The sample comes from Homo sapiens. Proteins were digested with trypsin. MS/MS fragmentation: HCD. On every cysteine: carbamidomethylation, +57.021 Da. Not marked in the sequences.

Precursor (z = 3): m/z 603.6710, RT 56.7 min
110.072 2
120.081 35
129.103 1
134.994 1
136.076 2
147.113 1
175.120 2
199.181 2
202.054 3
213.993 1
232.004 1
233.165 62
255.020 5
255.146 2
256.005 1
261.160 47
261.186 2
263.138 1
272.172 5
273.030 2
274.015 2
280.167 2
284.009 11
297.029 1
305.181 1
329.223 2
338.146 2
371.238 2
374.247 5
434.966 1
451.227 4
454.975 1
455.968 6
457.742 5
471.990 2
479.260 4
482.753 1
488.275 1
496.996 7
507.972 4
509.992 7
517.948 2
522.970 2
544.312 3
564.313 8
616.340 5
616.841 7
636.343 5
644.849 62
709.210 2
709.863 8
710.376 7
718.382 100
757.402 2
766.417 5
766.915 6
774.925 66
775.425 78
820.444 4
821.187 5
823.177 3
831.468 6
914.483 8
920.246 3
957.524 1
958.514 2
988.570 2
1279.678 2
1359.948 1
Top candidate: FLIFGGSIHYFRVPR 99%
Monoisotopic mass: 1807.9886 Da; Precursor error: +1.4 ppm; Bond coverage: 9 of 14; Taxon: Homo sapiens; Precursor neutral mass: 1807.991 Da; Residues the ladder does not order: G6-S7, I8-R12
Fragment annotation:
718.382 → y12(2+)
775.425 → y13(2+) M+1
774.925 → y13(2+)
644.849 → y11(2+)
233.165 → a2
261.160 → b2
120.081 → F immonium
709.863 → y12-NH3(2+)
616.841 → y10(2+) M+1
766.915 → y13-NH3(2+) M+1
831.468 → y14(2+)
374.247 → b3
616.340 → y10(2+)
766.417 → y13-NH3(2+)
636.343 → y11-NH3(2+)
272.172 → y2
479.260 → y7-NH3(2+)
820.444 → y6-NH3
544.312 → y8(2+)
175.120 → y1
136.076 → Y immonium
255.146 → y2-NH3
110.072 → H immonium
371.238 → y3